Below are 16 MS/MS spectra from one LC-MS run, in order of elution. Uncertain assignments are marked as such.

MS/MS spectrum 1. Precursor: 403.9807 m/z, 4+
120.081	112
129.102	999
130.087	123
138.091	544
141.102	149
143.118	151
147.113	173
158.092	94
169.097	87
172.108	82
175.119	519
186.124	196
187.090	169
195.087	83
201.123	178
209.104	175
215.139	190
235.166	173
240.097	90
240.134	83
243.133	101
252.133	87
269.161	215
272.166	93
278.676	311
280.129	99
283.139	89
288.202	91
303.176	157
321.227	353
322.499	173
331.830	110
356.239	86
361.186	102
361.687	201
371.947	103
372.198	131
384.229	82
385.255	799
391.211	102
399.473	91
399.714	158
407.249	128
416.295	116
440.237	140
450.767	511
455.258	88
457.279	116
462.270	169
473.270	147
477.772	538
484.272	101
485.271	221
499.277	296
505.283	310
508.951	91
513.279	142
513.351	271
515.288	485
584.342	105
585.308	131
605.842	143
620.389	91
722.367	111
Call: [+57.0215]-VEKAVESGDKKPLR
ID confidence: possible
Close rivals: VEK[+57.0215]AVESGDKKPLR - unlikely; VE[+57.0215]KAVESGDKKPLR - unlikely
The peaks do not settle the modification site.
Fragment annotation for the first candidate: a1 129.102, y1-NH3 158.092, y1 175.119, y2 288.202, y5^2 321.227, y3 385.255, y7^2 407.249, y8^2 450.767, a4 457.279, b4 485.271, y4 513.351, y9^2 515.288, b5 584.342

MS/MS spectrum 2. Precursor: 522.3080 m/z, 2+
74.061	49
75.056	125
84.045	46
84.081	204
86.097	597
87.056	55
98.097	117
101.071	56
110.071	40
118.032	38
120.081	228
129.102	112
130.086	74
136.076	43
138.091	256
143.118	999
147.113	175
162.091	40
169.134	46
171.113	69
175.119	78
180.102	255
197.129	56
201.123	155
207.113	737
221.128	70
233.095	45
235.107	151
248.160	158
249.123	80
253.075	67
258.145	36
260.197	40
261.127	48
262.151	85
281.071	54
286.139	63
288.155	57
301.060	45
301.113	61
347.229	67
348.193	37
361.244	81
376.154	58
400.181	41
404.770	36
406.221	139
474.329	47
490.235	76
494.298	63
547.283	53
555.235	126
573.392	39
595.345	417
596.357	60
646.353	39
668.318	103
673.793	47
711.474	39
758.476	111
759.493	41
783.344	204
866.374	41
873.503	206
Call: [+57.0215]-IDGQVITIK
ID confidence: likely
Fragment annotation: imm(T) 74.061, imm(Q-NH3) 84.045, imm(K-NH3) 84.081, imm(L/I) 86.097, imm(Q) 101.071, y1-H2O 129.102, y1-NH3 130.086, a1 143.118, y1 147.113, b1 171.113, a2 258.145, y2 260.197, b2 286.139, DGQ internal 301.113, y3 361.244, DGQV internal 400.181, y4 474.329, y5 573.392, y7 758.476, y8 873.503

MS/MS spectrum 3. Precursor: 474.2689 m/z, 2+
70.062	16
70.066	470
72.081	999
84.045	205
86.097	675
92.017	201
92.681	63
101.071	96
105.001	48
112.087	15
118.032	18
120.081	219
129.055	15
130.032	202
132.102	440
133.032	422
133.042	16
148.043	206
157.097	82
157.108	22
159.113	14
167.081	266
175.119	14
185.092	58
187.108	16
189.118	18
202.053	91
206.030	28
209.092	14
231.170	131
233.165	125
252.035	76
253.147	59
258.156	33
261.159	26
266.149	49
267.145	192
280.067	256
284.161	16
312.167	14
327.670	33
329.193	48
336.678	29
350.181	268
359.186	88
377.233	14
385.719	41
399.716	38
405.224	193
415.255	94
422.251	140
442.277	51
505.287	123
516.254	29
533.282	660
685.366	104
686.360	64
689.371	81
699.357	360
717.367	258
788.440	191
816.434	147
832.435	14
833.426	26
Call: RTFQPSVL
ID confidence: probable
Modifications: none
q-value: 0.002
Fragment annotation: imm(P) 70.066, imm(V) 72.081, imm(Q-NH3) 84.045, imm(L/I) 86.097, imm(Q) 101.071, imm(R-NH3) 112.087, imm(F) 120.081, y1 132.102, PS-CO internal 157.097, SV-CO internal 159.113, PS-H2O internal 167.081, PS internal 185.092, SV internal 187.108, y2 231.170, b2 258.156, PSV-H2O internal 266.149, b4^2 267.145, PSV internal 284.161, b6-H2O^2 350.181, b6^2 359.186, a3 377.233, b7-H2O^2 399.716, b3 405.224, y4 415.255, a4 505.287, b4-NH3 516.254, b4 533.282, a6 689.371, b6-H2O 699.357, b6 717.367, a7 788.440, b7 816.434

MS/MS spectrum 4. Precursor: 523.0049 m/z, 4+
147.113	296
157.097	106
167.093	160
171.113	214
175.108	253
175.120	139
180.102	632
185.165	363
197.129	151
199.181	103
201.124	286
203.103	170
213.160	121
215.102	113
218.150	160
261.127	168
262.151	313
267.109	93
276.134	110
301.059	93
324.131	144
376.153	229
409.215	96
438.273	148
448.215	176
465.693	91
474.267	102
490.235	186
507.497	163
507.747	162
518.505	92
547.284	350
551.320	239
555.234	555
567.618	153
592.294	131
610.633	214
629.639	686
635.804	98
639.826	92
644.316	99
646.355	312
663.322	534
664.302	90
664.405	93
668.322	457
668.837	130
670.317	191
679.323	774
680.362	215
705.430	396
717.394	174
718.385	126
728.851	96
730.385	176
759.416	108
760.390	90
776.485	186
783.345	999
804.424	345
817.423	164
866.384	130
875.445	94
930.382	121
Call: TTGEH[+57.0215]EVSFQVHSEVFAK
ID confidence: unlikely
Close rivals: TTGEHE[+57.0215]VSFQVHSEVFAK - unlikely; TTGE[+57.0215]HEVSFQVHSEVFAK - unlikely; [+57.0215]-TTGEHEVSFQVHSEVFAK - unlikely
The peaks do not settle the modification site.
Fragment annotation for the first candidate: y1 147.113, a2 175.108, y2-NH3 201.124, b2 203.103, y2 218.150, y7^2 409.215, precursor-H2O^4 518.505, y14^3 567.618, y15^3 610.633, y16^3 629.639, y11^2 639.826, y17^3 663.322, y6 680.362, y7 817.423

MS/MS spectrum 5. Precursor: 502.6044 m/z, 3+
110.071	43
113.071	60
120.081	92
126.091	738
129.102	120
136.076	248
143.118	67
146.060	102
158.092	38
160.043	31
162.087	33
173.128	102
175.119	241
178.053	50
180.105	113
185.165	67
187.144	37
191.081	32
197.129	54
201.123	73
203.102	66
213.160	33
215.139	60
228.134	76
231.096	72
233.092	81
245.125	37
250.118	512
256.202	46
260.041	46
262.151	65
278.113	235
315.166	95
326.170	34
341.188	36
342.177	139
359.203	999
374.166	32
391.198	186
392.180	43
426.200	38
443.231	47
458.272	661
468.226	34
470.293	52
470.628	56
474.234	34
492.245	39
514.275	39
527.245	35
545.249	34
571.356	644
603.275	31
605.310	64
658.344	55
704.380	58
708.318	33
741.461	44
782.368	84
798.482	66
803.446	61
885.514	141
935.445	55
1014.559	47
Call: NYITESGK[+42.0106]IVPSR
ID confidence: probable
Modifications: acetylation on K8
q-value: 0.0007
Fragment annotation: imm(K(ac)-NH3) 126.091, imm(Y) 136.076, imm(K(ac)) 143.118, y1-NH3 158.092, y1 175.119, y3^2 180.105, IV-CO internal 185.165, IT-CO internal 187.144, VP internal 197.129, TE-CO internal 203.102, IV internal 213.160, IT internal 215.139, GK[+42.0106] internal 228.134, TE internal 231.096, y2-NH3 245.125, a2 250.118, y2 262.151, b2 278.113, SGK[+42.0106] internal 315.166, y3-NH3 342.177, y3 359.203, b3 391.198, y4 458.272, b8^2 468.226, b4-H2O 474.234, b4 492.245, y5 571.356, b5-H2O 603.275, b6 708.318, y6 741.461, y7 798.482, y8 885.514, b8 935.445, y9 1014.559

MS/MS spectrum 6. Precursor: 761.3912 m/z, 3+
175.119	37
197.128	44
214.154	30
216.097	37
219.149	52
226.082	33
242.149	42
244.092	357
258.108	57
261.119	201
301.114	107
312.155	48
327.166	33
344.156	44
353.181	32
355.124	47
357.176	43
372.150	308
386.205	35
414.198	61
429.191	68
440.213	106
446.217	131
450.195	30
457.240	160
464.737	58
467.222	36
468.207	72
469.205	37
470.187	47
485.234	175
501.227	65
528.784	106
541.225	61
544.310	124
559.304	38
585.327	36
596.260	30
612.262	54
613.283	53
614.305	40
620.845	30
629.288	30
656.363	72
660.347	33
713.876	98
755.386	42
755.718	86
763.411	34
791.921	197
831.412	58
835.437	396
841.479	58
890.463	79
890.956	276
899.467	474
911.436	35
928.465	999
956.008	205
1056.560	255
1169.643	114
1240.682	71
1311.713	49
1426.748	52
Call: unidentified

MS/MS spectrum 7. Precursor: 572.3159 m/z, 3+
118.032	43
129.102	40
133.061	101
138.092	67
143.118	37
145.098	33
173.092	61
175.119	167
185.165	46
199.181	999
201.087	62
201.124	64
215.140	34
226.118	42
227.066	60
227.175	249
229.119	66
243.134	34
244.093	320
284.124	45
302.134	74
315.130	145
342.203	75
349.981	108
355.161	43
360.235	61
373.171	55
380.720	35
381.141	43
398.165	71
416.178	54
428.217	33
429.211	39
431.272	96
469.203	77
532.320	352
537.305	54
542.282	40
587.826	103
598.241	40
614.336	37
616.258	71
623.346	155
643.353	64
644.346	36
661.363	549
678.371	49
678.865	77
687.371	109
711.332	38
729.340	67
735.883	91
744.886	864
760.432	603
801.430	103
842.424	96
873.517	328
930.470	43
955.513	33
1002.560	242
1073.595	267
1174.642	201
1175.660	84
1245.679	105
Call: LIDQATAEIVETAK[+57.0215]R
ID confidence: probable
Modifications: carbamidomethylation on K14
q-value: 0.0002
Fragment annotation: AT-CO internal 145.098, AT internal 173.092, y1 175.119, a2 199.181, AE internal 201.087, ID-CO internal 201.124, EI-CO internal 215.140, b2 227.175, ID internal 229.119, EI internal 243.134, DQ internal 244.093, TAE-H2O internal 284.124, TAE internal 302.134, DQA internal 315.130, b3 342.203, y2 360.235, ATAE internal 373.171, y6^2 380.720, DQAT internal 416.178, IDQA internal 428.217, y3 431.272, y4 532.320, y9^2 537.305, y10^2 587.826, y11-H2O^2 614.336, y11^2 623.346, y5-H2O 643.353, y5 661.363, y12-H2O^2 678.371, y12-NH3^2 678.865, y12^2 687.371, y13-H2O^2 735.883, y13^2 744.886, y6 760.432, y14^2 801.430, b8 842.424, y7 873.517, b9 955.513, y8 1002.560, y9 1073.595, y10 1174.642, y11 1245.679

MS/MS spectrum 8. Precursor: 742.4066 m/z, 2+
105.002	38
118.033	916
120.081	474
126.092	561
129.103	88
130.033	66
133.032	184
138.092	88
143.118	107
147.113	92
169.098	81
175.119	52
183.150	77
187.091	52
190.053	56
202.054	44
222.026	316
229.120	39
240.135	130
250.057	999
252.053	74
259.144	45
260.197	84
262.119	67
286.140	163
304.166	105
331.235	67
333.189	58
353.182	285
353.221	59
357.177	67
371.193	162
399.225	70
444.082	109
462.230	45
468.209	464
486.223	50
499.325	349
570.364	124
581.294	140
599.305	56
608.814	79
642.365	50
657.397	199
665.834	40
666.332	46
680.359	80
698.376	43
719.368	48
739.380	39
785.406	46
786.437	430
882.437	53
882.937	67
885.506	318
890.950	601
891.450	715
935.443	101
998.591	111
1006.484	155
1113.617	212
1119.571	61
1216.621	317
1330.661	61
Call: EAK[+42.0106]DLVESAPAALK
ID confidence: probable
Modifications: acetylation on K3
Fragment annotation: imm(K(ac)-NH3) 126.092, y1-H2O 129.103, imm(K(ac)) 143.118, y1 147.113, APA internal 240.135, y2 260.197, y3 331.235, b3-H2O 353.182, PAAL internal 353.221, AK[+42.0106]D internal 357.177, b3 371.193, K[+42.0106]DL internal 399.225, b4-H2O 468.209, b4 486.223, y5 499.325, y6 570.364, b5-H2O 581.294, b5 599.305, y12^2 642.365, y7 657.397, b6-H2O 680.359, b6 698.376, y8 786.437, y9 885.506, y10 998.591, y11 1113.617

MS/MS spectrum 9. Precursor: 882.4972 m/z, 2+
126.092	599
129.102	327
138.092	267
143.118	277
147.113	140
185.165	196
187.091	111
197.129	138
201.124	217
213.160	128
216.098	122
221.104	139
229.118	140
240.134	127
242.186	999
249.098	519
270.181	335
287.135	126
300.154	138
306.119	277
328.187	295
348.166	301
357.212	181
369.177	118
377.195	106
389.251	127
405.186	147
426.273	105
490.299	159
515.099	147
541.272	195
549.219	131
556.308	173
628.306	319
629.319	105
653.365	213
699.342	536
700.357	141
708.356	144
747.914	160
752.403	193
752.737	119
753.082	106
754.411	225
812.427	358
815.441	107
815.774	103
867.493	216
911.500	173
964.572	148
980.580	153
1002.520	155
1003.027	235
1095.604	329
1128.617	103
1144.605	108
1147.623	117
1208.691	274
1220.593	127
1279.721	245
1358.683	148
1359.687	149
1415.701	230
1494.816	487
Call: K[+42.0106]VSQALDILTYTNKK
ID confidence: probable
Modifications: acetylation on K1
Fragment annotation: imm(K(ac)-NH3) 126.092, y1-H2O 129.102, a1 143.118, y1 147.113, a2 242.186, b2 270.181, SQA internal 287.135, ALD internal 300.154, b3 357.212, y3 389.251, y4 490.299, b5 556.308, y5 653.365, y13^2 747.914, y6 754.411, y7 867.493, y8 980.580, y9 1095.604, y10 1208.691, y11 1279.721, y13 1494.816

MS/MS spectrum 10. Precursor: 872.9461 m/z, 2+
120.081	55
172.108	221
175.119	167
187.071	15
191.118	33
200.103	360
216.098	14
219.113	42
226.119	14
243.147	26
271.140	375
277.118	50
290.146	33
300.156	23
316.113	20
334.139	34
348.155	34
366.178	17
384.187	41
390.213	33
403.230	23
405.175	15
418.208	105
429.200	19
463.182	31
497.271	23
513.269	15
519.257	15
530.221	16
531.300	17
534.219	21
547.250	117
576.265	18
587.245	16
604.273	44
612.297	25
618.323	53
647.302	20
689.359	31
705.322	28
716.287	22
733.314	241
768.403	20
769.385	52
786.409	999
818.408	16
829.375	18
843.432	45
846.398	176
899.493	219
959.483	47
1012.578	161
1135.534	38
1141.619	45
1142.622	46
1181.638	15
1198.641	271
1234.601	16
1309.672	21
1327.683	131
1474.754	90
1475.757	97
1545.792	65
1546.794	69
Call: [+57.0215]-AAAFEGELIPASQIDR
ID confidence: likely
Fragment annotation: imm(F) 120.081, a2 172.108, y1 175.119, EG internal 187.071, AF-CO internal 191.118, b2 200.103, SQ internal 216.098, AF internal 219.113, a3 243.147, b3 271.140, FE internal 277.118, y2 290.146, GEL internal 300.156, EGE internal 316.113, FEG internal 334.139, AFE internal 348.155, PASQ internal 384.187, a4 390.213, y3 403.230, AFEG internal 405.175, b4 418.208, EGEL internal 429.200, FEGE internal 463.182, PASQI internal 497.271, a5 519.257, b5 547.250, b6 604.273, PASQID internal 612.297, y5 618.323, y6 689.359, a7 705.322, b7 733.314, y7-H2O 768.403, y7-NH3 769.385, y7 786.409, a8 818.408, b8 846.398, y8 899.493, b9 959.483, y9 1012.578, y10 1141.619, y10 13C 1142.622, y11 1198.641, y12-H2O 1309.672, y12 1327.683, y13 1474.754, y13 13C 1475.757, y14 1545.792, y14 13C 1546.794

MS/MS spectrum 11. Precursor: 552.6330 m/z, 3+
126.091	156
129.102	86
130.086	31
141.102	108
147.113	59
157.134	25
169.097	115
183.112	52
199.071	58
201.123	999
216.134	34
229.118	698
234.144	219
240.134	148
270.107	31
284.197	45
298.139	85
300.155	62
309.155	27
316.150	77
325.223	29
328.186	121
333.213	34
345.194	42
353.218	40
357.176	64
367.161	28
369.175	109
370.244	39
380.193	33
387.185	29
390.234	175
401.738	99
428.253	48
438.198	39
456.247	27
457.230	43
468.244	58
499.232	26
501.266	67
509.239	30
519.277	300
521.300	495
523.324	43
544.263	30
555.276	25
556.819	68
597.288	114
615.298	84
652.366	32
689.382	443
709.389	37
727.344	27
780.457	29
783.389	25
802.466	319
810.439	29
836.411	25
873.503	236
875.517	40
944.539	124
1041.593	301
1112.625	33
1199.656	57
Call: DLVESAPAALK[+42.0106]EGVSK
ID confidence: probable
Modifications: acetylation on K11
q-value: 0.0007
Fragment annotation: imm(K(ac)-NH3) 126.091, y1-H2O 129.102, y1-NH3 130.086, AP-CO internal 141.102, y1 147.113, AP internal 169.097, a2 201.123, y2-H2O 216.134, b2 229.118, y2 234.144, APA internal 240.134, LK[+42.0106] internal 284.197, VES-H2O internal 298.139, K[+42.0106]E internal 300.155, VES internal 316.150, b3 328.186, y3 333.213, y6^2 345.194, PAAL internal 353.218, K[+42.0106]EG internal 357.176, VESA internal 387.185, y4 390.234, y7^2 401.738, y8-H2O^2 428.253, K[+42.0106]EGV internal 456.247, b4 457.230, y5-H2O 501.266, y5 519.277, y10^2 521.300, PAALK[+42.0106] internal 523.324, b5 544.263, y11^2 556.819, b6-H2O 597.288, b6 615.298, PAALK[+42.0106]E internal 652.366, y6 689.382, b8 783.389, y7 802.466, b9-H2O 836.411, y8 873.503, y9 944.539, y10 1041.593, y11 1112.625, y12 1199.656

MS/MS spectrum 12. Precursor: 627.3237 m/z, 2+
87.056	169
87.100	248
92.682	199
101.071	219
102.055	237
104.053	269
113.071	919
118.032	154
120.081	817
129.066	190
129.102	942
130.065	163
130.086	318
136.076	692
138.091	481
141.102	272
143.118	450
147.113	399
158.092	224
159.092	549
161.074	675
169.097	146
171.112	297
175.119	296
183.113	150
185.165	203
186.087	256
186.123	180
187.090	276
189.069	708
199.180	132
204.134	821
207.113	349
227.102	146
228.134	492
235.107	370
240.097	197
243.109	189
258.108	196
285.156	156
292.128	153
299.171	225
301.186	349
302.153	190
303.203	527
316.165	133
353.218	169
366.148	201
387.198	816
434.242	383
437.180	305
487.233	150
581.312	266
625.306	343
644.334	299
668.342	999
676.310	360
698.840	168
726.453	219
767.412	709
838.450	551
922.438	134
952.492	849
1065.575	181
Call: GMINAVSFM[+57.0215]VK
ID confidence: unlikely
Close rivals: GMINAVSFMVK[+57.0215] - unlikely
The peaks do not settle the modification site.
Fragment annotation for the first candidate: imm(N) 87.056, imm(M) 104.053, imm(F) 120.081, y1-H2O 129.102, y1-NH3 130.086, y1 147.113, a2 161.074, b2 189.069, NAV internal 285.156, INA internal 299.171, b3 302.153, y3 434.242, b5 487.233, y4 581.312, y5 668.342, y6 767.412, y7 838.450, y8 952.492, y9 1065.575

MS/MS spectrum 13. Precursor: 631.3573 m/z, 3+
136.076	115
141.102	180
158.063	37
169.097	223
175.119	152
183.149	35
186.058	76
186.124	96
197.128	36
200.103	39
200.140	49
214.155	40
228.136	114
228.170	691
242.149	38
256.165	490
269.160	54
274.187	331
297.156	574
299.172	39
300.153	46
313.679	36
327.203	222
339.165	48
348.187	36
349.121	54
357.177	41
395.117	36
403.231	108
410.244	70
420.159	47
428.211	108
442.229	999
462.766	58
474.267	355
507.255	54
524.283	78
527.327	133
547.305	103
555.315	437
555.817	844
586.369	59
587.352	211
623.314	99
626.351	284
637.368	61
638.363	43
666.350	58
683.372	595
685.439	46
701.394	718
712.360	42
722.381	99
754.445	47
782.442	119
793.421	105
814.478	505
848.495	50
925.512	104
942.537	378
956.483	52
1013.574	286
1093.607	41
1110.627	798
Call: [+57.0215]-VVADIAGVPAQINIAEVR
ID confidence: likely
Fragment annotation: PA-CO internal 141.102, PA internal 169.097, y1 175.119, VP internal 197.128, AQ internal 200.103, IN-CO internal 200.140, QI-CO internal 214.155, IN internal 228.136, a2 228.170, QI internal 242.149, b2 256.165, y2 274.187, PAQ internal 297.156, NIA internal 299.172, ADI internal 300.153, b3 327.203, DIAG internal 357.177, y3 403.231, NIAE internal 428.211, b4 442.229, y8-H2O^2 462.766, y4 474.267, PAQIN internal 524.283, y10-NH3^2 547.305, b5 555.315, y10^2 555.817, y5 587.352, b6 626.351, PAQINI internal 637.368, b7 683.372, y6 701.394, a8 754.445, b8 782.442, y7 814.478, y8-NH3 925.512, y8 942.537, y9 1013.574, y10-NH3 1093.607, y10 1110.627

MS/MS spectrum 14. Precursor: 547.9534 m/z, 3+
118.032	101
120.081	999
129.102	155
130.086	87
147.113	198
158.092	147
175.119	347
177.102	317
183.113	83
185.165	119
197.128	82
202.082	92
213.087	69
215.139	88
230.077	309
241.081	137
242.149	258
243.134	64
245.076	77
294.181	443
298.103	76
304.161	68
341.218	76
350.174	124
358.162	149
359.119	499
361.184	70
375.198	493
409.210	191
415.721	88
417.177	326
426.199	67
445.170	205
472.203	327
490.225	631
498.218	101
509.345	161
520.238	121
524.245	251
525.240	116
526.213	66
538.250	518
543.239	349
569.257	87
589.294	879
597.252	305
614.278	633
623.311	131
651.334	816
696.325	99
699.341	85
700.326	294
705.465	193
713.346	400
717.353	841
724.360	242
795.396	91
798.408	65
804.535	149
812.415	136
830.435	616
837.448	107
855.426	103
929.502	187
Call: [+57.0215]-GDEIAAVVLQVDAER
ID confidence: possible
Close rivals: GD[+57.0215]EIAAVVLQVDAER - unlikely
The peaks do not settle the modification site.
Fragment annotation for the first candidate: y1-NH3 158.092, y1 175.119, a2 202.082, EI-CO internal 215.139, b2 230.077, LQ internal 242.149, EI internal 243.134, DE internal 245.076, y2 304.161, VLQ internal 341.218, y6-H2O^2 350.174, DEI internal 358.162, b3 359.119, y3 375.198, y7^2 415.721, b4 472.203, y4 490.225, b5 543.239, y5 589.294, b6 614.278, y6-H2O 699.341, y6-NH3 700.326, b7 713.346, y6 717.353, b8 812.415, y7 830.435, y8 929.502

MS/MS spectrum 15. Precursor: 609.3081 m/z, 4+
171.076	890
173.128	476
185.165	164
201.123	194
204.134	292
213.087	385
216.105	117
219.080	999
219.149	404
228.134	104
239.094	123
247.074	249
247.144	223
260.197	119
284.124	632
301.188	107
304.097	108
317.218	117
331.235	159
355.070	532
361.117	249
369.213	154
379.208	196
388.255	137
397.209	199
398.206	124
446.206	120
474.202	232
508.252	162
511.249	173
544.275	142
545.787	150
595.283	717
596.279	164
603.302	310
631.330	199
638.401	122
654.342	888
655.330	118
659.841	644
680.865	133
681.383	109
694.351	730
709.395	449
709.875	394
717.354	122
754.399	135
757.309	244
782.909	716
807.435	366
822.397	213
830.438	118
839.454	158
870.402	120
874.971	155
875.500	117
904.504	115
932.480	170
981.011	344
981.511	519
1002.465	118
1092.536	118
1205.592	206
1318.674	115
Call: unassigned

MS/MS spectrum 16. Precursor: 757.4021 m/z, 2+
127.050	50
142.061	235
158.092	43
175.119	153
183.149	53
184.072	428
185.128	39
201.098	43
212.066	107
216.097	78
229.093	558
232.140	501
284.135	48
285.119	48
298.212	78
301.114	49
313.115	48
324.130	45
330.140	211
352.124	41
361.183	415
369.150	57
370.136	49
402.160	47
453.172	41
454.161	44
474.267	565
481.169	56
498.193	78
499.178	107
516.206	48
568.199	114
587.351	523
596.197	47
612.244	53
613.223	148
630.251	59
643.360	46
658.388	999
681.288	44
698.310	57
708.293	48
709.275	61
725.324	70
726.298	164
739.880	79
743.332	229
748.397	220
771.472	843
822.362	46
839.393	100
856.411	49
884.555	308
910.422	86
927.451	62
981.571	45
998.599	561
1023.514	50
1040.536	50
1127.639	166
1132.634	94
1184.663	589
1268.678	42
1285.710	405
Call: not identified

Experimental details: Recorded for this sample: method: data-dependent acquisition. Proteins were cut into peptides with trypsin. The peptide ions were fragmented by HCD.